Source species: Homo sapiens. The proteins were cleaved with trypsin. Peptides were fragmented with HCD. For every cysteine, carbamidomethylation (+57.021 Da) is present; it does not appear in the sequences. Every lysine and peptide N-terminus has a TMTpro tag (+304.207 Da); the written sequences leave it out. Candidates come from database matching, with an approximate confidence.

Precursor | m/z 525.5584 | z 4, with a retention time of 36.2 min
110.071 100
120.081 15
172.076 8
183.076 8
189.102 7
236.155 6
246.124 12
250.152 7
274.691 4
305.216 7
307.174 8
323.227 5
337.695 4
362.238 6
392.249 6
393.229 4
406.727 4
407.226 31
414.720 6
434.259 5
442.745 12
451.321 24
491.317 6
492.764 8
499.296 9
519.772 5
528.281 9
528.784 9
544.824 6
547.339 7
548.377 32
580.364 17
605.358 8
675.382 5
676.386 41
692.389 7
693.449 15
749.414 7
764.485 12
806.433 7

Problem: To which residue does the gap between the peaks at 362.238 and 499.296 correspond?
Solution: The residue mass of histidine (H) is 137.059, which matches the gap of 137.058.

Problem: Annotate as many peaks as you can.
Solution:
110.071,H immonium
548.377,y2+
451.321,y1+
120.081,F immonium
528.784,b8++ isotope
499.296,b2+
528.281,b8++
492.764,b7++
307.174,b3++
305.216,tag ion
250.152,b2++
362.238,b1+
414.720,b5++
519.772,b8-NH3++
274.691,y2++

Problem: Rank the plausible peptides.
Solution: GHNTNVGAIVFHPK, very high

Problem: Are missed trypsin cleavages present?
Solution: Zero.